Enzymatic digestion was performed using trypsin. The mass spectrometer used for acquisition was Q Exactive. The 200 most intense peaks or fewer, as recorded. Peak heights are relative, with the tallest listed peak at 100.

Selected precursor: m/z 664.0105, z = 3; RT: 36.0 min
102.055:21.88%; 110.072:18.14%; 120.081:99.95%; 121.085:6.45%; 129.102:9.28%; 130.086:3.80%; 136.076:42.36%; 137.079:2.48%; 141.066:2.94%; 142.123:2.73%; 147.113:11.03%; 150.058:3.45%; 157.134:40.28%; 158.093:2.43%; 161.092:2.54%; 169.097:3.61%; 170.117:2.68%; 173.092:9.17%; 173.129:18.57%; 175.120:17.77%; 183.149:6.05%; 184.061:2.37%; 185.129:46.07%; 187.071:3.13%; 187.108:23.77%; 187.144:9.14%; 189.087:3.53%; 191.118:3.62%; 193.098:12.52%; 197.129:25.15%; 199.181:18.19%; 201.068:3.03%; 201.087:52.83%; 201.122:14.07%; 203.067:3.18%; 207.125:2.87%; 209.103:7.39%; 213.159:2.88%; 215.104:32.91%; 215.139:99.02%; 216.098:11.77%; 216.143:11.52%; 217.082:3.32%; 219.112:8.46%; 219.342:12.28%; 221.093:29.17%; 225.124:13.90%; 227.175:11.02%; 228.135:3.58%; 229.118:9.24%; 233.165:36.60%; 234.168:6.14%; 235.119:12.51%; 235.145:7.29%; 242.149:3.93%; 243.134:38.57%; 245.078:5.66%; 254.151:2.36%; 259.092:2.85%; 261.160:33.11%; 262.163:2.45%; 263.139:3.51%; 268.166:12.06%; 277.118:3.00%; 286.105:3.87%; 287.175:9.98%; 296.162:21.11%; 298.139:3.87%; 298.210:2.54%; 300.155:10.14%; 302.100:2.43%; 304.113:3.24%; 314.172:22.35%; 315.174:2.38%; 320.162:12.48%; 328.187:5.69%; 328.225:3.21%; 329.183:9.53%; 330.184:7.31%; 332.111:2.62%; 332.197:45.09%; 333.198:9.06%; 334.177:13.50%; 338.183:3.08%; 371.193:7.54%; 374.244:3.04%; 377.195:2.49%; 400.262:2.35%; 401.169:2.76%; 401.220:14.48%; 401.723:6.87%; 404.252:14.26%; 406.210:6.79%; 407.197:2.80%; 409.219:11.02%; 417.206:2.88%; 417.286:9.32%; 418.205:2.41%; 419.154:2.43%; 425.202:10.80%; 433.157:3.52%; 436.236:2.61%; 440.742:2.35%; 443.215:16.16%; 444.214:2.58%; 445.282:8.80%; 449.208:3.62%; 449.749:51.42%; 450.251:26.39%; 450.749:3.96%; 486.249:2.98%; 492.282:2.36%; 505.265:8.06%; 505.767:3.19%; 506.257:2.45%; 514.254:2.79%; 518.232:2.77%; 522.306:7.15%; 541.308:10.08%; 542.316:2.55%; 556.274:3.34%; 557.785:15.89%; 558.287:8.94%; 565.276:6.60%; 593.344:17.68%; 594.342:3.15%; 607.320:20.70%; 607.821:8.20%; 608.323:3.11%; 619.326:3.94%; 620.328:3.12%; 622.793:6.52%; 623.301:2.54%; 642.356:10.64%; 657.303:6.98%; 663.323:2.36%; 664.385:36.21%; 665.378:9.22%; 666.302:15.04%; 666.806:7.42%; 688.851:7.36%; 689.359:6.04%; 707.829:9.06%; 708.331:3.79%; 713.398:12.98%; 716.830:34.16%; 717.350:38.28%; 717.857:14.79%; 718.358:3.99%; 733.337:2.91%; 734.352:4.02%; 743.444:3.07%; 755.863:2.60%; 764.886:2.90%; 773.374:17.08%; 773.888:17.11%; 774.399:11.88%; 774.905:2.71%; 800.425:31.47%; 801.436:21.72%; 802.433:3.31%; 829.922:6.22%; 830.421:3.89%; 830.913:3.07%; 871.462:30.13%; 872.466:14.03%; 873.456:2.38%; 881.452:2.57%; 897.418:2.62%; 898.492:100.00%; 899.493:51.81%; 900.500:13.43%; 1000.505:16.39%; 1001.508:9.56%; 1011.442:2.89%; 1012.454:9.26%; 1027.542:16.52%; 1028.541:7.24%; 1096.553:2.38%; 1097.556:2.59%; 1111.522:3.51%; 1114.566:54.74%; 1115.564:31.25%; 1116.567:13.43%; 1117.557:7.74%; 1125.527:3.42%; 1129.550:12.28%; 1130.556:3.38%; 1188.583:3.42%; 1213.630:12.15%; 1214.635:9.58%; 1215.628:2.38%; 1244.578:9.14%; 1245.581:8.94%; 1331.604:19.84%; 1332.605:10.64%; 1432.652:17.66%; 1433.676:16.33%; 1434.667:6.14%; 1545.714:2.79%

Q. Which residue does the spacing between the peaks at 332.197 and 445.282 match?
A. Here the gap is 113.085, a match for leucine or isoleucine (L/I) with its residue mass of 113.084.

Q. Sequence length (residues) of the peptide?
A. Number of residues: 19.

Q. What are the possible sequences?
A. LAFLITSDEEASATHGTVK (confidence 0.99)

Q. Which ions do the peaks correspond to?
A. 102.055 = immonium E, 110.072 = immonium H, 120.081 = immonium F, 121.085 = immonium F iso1, 129.102 = y1-H2O, 130.086 = y1-NH3, 147.113 = y1, 157.134 = a2, 185.129 = b2, 286.105 = int. TSD-H2O, 304.113 = int. TSD, 328.225 = int. LIT, 332.111 = int. SDE, 332.197 = b3, 333.198 = b3 iso1, 374.244 = int. FLI, 404.252 = y4, 417.286 = a4, 433.157 = int. TSDE, 436.236 = y9++, 445.282 = b4, 541.308 = y5, 542.316 = y5 iso1, 556.274 = y11-H2O++, 565.276 = y11++, 622.793 = y12++, 623.301 = y12++ iso1, 642.356 = y6, 657.303 = y13-H2O++, 666.302 = y13++, 666.806 = y13++ iso1, 707.829 = y14-H2O++, 708.331 = y14-H2O++ iso1, 713.398 = y7, 716.830 = y14++, 773.374 = y15++, 800.425 = y8, 829.922 = y16++, 830.421 = y16++ iso1, 871.462 = y9, 872.466 = y9 iso1, 1000.505 = y10, 1001.508 = y10 iso1, 1129.550 = y11, 1130.556 = y11 iso1, 1244.578 = y12, 1245.581 = y12 iso1, 1331.604 = y13, 1332.605 = y13 iso1, 1432.652 = y14